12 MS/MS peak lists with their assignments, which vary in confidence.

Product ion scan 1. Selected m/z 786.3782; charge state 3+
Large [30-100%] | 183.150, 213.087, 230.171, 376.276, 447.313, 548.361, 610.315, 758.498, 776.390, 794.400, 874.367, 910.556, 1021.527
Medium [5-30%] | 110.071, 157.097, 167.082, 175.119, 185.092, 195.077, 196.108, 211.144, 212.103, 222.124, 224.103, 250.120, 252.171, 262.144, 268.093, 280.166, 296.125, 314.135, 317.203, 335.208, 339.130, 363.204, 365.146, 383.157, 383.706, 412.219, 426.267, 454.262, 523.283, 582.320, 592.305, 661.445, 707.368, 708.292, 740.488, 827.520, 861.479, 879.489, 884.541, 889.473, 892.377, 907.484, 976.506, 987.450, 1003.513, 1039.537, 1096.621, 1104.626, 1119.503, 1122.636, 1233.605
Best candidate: [+229.1629]-SHS[+79.9663]SPSLNPDTS[+79.9663]PITAK[+229.1629]
Match probability: 0.80
Also possible: [+229.1629]-SHSS[+79.9663]PSLNPDTS[+79.9663]PITAK[+229.1629] (prob. 0.15)
Peak labels for the first candidate:
- y3, 548.361
- b4-H3PO4, 610.315
- y1, 376.276
- y2, 447.313
- tag ion, 230.171
- b8-H3PO4, 1021.527
- y5, 758.498
- b6-H3PO4, 794.400
- int. PI-CO, 183.150
- int. PD, 213.087
- b6-H2O, 874.367
- b3-H3PO4, 523.283
- b2, 454.262
- int. SP, 185.092
- y6-H3PO4, 827.520
- int. SP-H2O, 167.082
- y4, 661.445
- b8, 1119.503
- b1, 317.203
- b6, 892.377
- int. PSLN, 412.219
- int. PI, 211.144
- int. SP-CO, 157.097
- int. PDT, 314.135
- int. PDT-H2O, 296.125
- int. NP, 212.103
- b4, 708.292
- b5-H3PO4, 707.368
- b7-H2O, 987.450
- a2, 426.267
- b7-H3PO4, 907.484
- b3-H3PO4²⁺, 262.144
- Imm-H, 110.071
- b10-H3PO4, 1233.605
- y5-H2O, 740.488

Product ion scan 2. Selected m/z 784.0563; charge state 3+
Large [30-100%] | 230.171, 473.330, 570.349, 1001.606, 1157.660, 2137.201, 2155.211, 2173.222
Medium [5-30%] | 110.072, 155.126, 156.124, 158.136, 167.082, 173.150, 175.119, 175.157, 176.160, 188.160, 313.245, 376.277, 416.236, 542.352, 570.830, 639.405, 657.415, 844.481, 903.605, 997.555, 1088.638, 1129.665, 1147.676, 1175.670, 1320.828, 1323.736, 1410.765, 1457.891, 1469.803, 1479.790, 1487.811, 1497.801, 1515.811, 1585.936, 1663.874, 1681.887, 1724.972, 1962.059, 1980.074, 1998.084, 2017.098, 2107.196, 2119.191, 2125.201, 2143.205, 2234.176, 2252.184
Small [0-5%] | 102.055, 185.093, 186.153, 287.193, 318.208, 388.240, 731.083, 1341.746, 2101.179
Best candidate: [+229.1629]-GEIK[+229.1629]DSSPSSS[+79.9663]PS[+79.9663]PK[+229.1629]
Match probability: 0.40
Also possible: [+229.1629]-GEIK[+229.1629]DSS[+79.9663]PSSSPS[+79.9663]PK[+229.1629] (prob. 0.30); [+229.1629]-GEIK[+229.1629]DSSPSS[+79.9663]SPS[+79.9663]PK[+229.1629] (prob. 0.10); [+229.1629]-GEIK[+229.1629]DSSPS[+79.9663]SSPS[+79.9663]PK[+229.1629] (prob. 0.10)
Peak labels for the first candidate:
- tag ion, 230.171
- y2, 473.330
- b5, 1001.606
- b7-H2O, 1157.660
- y4-H3PO4, 639.405
- y1, 376.277
- b11-H3PO4, 1515.811
- b7, 1175.670
- b2, 416.236
- b6, 1088.638
- y3-H3PO4, 542.352
- a7, 1147.676
- b9-H2O, 1341.746
- Imm-E, 102.055
- a2, 388.240
- b1, 287.193

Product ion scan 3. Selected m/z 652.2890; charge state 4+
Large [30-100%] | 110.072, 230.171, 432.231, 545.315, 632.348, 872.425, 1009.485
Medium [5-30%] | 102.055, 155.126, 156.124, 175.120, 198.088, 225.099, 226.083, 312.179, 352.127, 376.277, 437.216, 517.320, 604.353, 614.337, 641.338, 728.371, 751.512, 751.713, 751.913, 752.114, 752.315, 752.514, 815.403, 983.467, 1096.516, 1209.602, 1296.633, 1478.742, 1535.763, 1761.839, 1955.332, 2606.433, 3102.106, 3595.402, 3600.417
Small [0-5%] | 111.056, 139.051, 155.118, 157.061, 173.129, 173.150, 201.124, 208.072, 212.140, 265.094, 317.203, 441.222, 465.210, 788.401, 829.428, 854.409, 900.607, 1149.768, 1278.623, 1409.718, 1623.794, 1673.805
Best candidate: [+229.1629]-SDLSSS[+79.9663]SGS[+79.9663]LSLSHGSSSLEHR
Match probability: 0.45
Also possible: [+229.1629]-SDLSSSS[+79.9663]GS[+79.9663]LSLSHGSSSLEHR (prob. 0.25); [+229.1629]-SDLSS[+79.9663]SSGS[+79.9663]LSLSHGSSSLEHR (prob. 0.25)
Peak labels for the first candidate:
- b2, 432.231
- b3, 545.315
- y8, 872.425
- b4, 632.348
- tag ion, 230.171
- Imm-H, 110.072
- y9, 1009.485
- y2, 312.179
- y10, 1096.516
- y1, 175.120
- y12, 1296.633
- y15-H3PO4, 1535.763
- b4-H2O, 614.337
- y7, 815.403
- y14-H3PO4, 1478.742
- y11, 1209.602
- a4, 604.353
- int. SH, 225.099
- a3, 517.320
- Imm-E, 102.055
- y6, 728.371
- y5, 641.338
- y3, 441.222
- y13, 1409.718
- b1, 317.203
- y8-H2O, 854.409
- b6-H3PO4, 788.401
- int. LS-CO, 173.129
- int. LS, 201.124
- y12-H2O, 1278.623

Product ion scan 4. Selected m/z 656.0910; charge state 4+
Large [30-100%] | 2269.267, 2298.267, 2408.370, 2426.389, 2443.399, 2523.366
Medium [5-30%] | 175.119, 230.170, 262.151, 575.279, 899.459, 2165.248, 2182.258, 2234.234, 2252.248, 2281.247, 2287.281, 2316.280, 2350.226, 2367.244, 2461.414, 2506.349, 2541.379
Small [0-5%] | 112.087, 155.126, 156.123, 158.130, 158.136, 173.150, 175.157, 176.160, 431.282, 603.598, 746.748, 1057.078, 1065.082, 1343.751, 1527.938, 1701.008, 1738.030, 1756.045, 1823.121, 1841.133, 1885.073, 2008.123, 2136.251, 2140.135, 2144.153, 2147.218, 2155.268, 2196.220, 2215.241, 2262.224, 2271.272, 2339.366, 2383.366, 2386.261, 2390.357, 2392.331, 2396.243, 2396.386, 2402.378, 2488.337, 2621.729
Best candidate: [+229.1629]-S[+79.9663]RSNS[+79.9663]K[+229.1629]SK[+229.1629]PNLPSESR
Match probability: 0.40
Also possible: [+229.1629]-S[+79.9663]RS[+79.9663]NSK[+229.1629]SK[+229.1629]PNLPSESR (prob. 0.35); [+229.1629]-SRS[+79.9663]NS[+79.9663]K[+229.1629]SK[+229.1629]PNLPSESR (prob. 0.10)
Peak labels for the first candidate:
- y2, 262.151
- tag ion, 230.170
- y8, 899.459
- y5, 575.279
- y1, 175.119
- b14-H3PO4, 2262.224
- y11, 1701.008
- Imm-R-NH3, 112.087
- y10, 1343.751

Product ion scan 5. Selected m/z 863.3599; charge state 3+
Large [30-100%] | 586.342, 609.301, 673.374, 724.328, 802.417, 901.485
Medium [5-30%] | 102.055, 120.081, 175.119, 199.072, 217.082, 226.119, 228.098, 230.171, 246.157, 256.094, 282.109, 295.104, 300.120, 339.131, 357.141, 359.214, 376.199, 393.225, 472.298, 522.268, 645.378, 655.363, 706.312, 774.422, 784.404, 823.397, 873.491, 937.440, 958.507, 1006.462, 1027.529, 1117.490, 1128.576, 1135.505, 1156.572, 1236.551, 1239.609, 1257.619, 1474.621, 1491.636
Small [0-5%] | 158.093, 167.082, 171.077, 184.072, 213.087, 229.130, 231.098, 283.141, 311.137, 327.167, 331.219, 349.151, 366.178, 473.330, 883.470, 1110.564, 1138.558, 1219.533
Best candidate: [+229.1629]-ELNSEVGS[+79.9663]ETES[+79.9663]NVDSEFAR
Match probability: 0.98
Peak labels:
- b5, 802.417
- y6, 724.328
- y5, 609.301
- b6, 901.485
- b4, 673.374
- b3, 586.342
- y1, 175.119
- y3, 393.225
- a5, 774.422
- Imm-E, 102.055
- b1, 359.214
- y9-H3PO4, 1006.462
- y10-H3PO4, 1135.505
- b4-H2O, 655.363
- b5-H2O, 784.404
- b2, 472.298
- y7, 823.397
- b9-H3PO4, 1156.572
- y2, 246.157
- tag ion, 230.171
- int. SE-H2O, 199.072
- y8, 937.440
- y4, 522.268
- b7, 958.507
- a6, 873.491
- b8-H3PO4, 1027.529
- a4, 645.378
- Imm-F, 120.081
- int. SE, 217.082
- b10-H3PO4, 1257.619
- y6-H2O, 706.312
- y3-NH3, 376.199
- y2-NH3, 229.130
- b6-H2O, 883.470
- int. ET-H2O, 213.087
- int. ET, 231.098
- a1, 331.219
- y1-NH3, 158.093

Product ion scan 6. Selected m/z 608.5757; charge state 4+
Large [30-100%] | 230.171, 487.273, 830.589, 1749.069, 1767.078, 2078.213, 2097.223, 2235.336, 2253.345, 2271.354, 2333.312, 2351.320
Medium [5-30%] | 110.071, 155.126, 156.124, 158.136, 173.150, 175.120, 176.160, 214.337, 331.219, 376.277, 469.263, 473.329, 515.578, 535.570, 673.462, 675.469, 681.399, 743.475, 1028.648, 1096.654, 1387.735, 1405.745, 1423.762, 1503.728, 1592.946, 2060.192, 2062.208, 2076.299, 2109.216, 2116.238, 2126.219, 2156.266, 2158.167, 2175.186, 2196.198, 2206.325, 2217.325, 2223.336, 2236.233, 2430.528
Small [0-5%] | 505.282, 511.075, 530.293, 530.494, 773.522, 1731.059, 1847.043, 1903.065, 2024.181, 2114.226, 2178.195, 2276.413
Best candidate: [+229.1629]-TSS[+79.9663]PHK[+229.1629]EES[+79.9663]PK[+229.1629]K[+229.1629]
Match probability: 0.70
Also possible: [+229.1629]-TS[+79.9663]SPHK[+229.1629]EES[+79.9663]PK[+229.1629]K[+229.1629] (prob. 0.20)
Peak labels for the first candidate:
- y3, 830.589
- tag ion, 230.171
- b3-H3PO4, 487.273
- y9-H3PO4, 1749.069
- y1, 376.277
- y5-H3PO4, 1028.648
- Imm-H, 110.071
- b1, 331.219
- b9-H3PO4, 1503.728
- y9, 1847.043

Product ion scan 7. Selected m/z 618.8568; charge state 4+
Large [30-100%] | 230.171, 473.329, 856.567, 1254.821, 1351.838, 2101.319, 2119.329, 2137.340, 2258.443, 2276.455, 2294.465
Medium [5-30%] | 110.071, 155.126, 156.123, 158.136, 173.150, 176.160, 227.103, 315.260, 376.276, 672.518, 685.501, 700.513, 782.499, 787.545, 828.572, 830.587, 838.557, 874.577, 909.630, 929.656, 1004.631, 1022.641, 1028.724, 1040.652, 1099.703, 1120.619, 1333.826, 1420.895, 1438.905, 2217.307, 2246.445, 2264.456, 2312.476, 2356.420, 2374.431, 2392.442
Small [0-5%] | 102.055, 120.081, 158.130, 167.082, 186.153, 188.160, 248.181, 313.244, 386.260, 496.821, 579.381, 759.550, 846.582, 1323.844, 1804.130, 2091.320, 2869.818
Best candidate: [+229.1629]-IK[+229.1629]SS[+79.9663]PS[+79.9663]PEVVK[+229.1629]PK[+229.1629]
Match probability: 0.98
Peak labels:
- b4-H3PO4, 856.567
- tag ion, 230.171
- y7, 1254.821
- y2, 473.329
- b6-H3PO4, 1120.619
- y5, 1028.724
- y3, 830.587
- y4, 929.656
- b2, 700.513
- y9-H3PO4, 1420.895
- y1, 376.276
- b3, 787.545
- int. PEVVK[+229.1629], 782.499
- a1, 315.260
- a2, 672.518
- a3, 759.550
- y8-H3PO4, 1323.844
- Imm-E, 102.055

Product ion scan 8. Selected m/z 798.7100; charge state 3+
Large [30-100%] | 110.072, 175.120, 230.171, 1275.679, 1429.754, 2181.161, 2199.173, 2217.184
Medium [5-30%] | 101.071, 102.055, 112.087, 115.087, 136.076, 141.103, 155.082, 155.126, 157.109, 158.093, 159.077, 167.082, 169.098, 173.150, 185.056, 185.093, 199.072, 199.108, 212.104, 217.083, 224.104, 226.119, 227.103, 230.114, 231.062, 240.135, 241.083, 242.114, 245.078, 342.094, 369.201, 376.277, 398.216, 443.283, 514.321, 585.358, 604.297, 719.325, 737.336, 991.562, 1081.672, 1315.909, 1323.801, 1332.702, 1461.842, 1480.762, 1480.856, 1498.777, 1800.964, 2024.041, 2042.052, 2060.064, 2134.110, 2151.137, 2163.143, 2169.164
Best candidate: [+42.0106]-AQRHSDS[+79.9663]S[+79.9663]LEEK[+229.1629]LLGHR
Match probability: 0.50
Also possible: [+42.0106]-AQRHS[+79.9663]DS[+79.9663]SLEEK[+229.1629]LLGHR (prob. 0.20); [+42.0106]-AQRHS[+79.9663]DSS[+79.9663]LEEK[+229.1629]LLGHR (prob. 0.20)
Peak labels for the first candidate:
- y1, 175.120
- tag ion, 230.171
- Imm-H, 110.072
- Imm-E, 102.055
- b6-H2O, 719.325
- b3, 398.216
- Imm-R-NH3, 112.087
- y7, 1081.672
- b2-H2O, 224.104
- Imm-Q, 101.071
- y1-NH3, 158.093
- y9, 1323.801
- b2, 242.114
- b6, 737.336
- b5-H2O, 604.297
- y1-H2O, 157.109
- y3, 369.201

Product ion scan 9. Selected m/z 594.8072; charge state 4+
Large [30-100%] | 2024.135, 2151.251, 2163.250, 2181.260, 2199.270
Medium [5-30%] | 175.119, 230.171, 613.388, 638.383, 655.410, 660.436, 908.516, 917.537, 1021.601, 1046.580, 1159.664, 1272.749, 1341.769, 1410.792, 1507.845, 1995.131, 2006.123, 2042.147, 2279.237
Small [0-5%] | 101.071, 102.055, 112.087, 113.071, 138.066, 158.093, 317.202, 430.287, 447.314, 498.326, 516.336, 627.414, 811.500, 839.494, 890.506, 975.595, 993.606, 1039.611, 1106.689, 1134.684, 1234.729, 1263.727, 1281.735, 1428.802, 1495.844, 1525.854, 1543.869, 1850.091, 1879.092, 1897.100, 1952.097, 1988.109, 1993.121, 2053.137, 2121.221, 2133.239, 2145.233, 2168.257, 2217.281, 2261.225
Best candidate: [+229.1629]-SLS[+79.9663]RPSS[+79.9663]LIEQEK[+229.1629]QR
Match probability: 0.95
Peak labels:
- b4-H3PO4, 655.410
- tag ion, 230.171
- y1, 175.119
- y5, 917.537
- y3, 660.436
- y9-H3PO4, 1341.769
- y7, 1159.664
- y6, 1046.580
- y8, 1272.749
- b1, 317.202
- y11-H3PO4, 1525.854
- Imm-R-NH3, 112.087
- Imm-E, 102.055
- Imm-Q, 101.071
- b6-H3PO4, 839.494
- b2, 430.287
- y10-H3PO4, 1428.802
- y1-NH3, 158.093

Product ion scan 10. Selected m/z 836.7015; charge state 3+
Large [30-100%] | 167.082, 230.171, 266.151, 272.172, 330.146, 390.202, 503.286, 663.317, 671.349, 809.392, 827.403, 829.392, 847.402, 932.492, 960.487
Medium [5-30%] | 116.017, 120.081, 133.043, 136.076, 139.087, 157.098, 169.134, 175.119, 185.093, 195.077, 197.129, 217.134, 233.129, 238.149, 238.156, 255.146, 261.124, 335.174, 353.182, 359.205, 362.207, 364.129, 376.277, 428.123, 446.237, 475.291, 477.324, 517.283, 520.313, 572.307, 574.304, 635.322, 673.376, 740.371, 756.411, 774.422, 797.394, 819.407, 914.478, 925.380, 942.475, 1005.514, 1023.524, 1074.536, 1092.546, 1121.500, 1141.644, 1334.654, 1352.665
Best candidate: [+229.1629]-C[+57.0215]IC[+57.0215]PSLPYS[+79.9663]PVSS[+79.9663]PQSSPR
Match probability: 0.90
Peak labels:
- b3, 663.317
- b5, 847.402
- y6, 671.349
- b2, 503.286
- b1, 390.202
- tag ion, 230.171
- b5-H2O, 829.392
- b6, 960.487
- int. PS-H2O, 167.082
- y8-H3PO4, 827.403
- a6, 932.492
- y2, 272.172
- int. PY-CO, 233.129
- int. PV-CO, 169.134
- a3, 635.322
- Imm-C(cam), 133.043
- Imm-Y, 136.076
- int. PYS[+79.9663], 428.123
- a5, 819.407
- y3, 359.205
- y10-H3PO4, 1023.524
- y4, 446.237
- int. PS-CO, 157.098
- int. PY, 261.124
- a2, 475.291
- y7-H3PO4, 740.371
- y2-NH3, 255.146
- b6-H2O, 942.475
- y1, 175.119
- int. PS, 185.093
- y10, 1121.500
- a1, 362.207
- int. PV, 197.129
- y8, 925.380
- int. S[+79.9663]PV, 364.129

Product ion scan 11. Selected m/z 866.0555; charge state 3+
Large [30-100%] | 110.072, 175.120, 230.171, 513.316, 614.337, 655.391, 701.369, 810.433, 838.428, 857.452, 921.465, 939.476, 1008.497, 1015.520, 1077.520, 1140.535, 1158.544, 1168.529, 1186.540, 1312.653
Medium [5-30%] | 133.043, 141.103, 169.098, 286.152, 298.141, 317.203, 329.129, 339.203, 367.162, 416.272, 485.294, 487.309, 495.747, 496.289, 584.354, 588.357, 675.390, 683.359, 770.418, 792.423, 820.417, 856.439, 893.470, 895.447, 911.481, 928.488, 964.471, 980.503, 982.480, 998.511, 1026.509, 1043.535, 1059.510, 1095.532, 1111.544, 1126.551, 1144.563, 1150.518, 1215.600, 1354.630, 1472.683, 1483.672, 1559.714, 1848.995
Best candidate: [+229.1629]-SVS[+79.9663]ESHTSC[+57.0215]PAESASDAAPLQR
Match probability: 0.80
Also possible: [+229.1629]-SVSES[+79.9663]HTSC[+57.0215]PAESASDAAPLQR (prob. 0.15)
Peak labels for the first candidate:
- Imm-H, 110.072
- y6, 655.391
- y13, 1312.653
- b6-H3PO4, 838.428
- b7-H3PO4, 939.476
- y10, 1015.520
- b5-H3PO4, 701.369
- tag ion, 230.171
- y1, 175.120
- y4, 513.316
- y8, 857.452
- b4-H3PO4, 614.337
- b9-H3PO4, 1186.540
- y11, 1144.563
- y4-NH3, 496.289
- y9, 928.488
- b8-H3PO4, 1026.509
- int. PA, 169.098
- int. PAE, 298.141
- y12, 1215.600
- y5, 584.354
- b3-H3PO4, 485.294
- int. PA-CO, 141.103
- y15, 1559.714
- Imm-C(cam), 133.043
- y7, 770.418
- b11-H3PO4, 1354.630
- b1, 317.203
- y14, 1472.683
- y2-NH3, 286.152
- int. PLQ, 339.203
- int. C[+57.0215]PA, 329.129
- y11-H2O, 1126.551
- b12-H3PO4, 1483.672
- b2, 416.272

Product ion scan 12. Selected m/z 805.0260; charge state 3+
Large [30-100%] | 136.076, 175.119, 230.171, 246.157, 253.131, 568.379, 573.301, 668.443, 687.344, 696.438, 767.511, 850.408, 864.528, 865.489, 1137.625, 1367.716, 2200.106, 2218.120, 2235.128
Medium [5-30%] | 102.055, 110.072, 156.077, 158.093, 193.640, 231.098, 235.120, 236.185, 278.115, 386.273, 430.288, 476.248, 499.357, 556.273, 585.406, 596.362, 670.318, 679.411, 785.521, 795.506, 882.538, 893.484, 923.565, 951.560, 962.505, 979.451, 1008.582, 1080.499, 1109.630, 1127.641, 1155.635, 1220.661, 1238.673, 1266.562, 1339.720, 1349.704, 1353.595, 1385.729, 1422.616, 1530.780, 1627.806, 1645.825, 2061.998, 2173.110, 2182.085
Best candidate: [+229.1629]-RIS[+79.9663]QVSS[+79.9663]GETEYNPTEAR
Match probability: 0.50
Also possible: [+229.1629]-RIS[+79.9663]QVS[+79.9663]SGETEYNPTEAR (prob. 0.45)
Peak labels for the first candidate:
- y5, 573.301
- b4-H3PO4, 696.438
- b3-H3PO4, 568.379
- y2, 246.157
- y7, 850.408
- y1, 175.119
- a5, 865.489
- tag ion, 230.171
- y6, 687.344
- Imm-Y, 136.076
- y9, 1080.499
- y8, 979.451
- b1²⁺, 193.640
- y13-H3PO4, 1422.616
- Imm-E, 102.055
- b5-H3PO4, 795.506
- b1, 386.273
- y11, 1266.562
- b5, 893.484
- y5-NH3, 556.273
- b6-H2O, 962.505
- int. ET, 231.098
- int. YN, 278.115
- b6-H3PO4, 882.538
- y6-NH3, 670.318
- y4, 476.248
- y1-NH3, 158.093
- b2, 499.357

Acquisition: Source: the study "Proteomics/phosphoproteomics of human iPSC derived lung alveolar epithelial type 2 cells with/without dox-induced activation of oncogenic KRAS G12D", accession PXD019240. Origin (species): Homo sapiens. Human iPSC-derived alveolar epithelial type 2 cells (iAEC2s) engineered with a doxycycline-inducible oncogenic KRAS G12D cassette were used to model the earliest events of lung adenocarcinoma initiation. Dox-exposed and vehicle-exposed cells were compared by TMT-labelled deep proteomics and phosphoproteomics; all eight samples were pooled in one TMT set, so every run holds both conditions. The sample was digested using trypsin. Instrument | Q Exactive HF-X. The software merged each recognised isotope cluster into one peak at charge 1.